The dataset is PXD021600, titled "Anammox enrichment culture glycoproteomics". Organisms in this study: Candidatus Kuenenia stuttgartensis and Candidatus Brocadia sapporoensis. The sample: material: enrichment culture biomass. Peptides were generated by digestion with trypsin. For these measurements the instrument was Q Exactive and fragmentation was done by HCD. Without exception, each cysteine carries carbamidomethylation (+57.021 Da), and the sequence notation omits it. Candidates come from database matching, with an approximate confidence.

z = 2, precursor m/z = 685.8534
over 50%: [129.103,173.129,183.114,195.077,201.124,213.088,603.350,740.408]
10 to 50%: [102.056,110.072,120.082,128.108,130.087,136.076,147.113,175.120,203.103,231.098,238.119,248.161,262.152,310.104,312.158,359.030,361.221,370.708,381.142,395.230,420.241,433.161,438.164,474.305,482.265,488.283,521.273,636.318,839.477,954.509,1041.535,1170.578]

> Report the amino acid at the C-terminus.
Arginine (R).

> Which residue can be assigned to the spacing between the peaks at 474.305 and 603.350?
The gap is 129.045, which matches glutamate (E), residue mass 129.043.

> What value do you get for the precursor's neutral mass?
1369.692 Da, i.e. (m/z − 1.00728) × 2.

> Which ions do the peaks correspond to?
213.088,int(TE-H2O)
173.129,a2
740.408,y6
603.350,y5
183.114,b2-H2O
201.124,b2
1041.535,y9
175.120,y1
839.477,y7
110.072,immonium H
370.708,y6++
474.305,y4
636.318,y11++
1170.578,y10
102.056,immonium E
262.152,y2
521.273,y9++
361.221,y3
954.509,y8
231.098,int(TE)
312.158,b3-H2O
203.103,int(TE-CO)
420.241,y7++
433.161,int(TESD)

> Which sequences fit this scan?
VTESDVHEIVSR, 99%

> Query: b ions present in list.
b2.

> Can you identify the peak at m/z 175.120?
The m/z 175.120 peak is y1, meaning the last residue (R), charge 1+.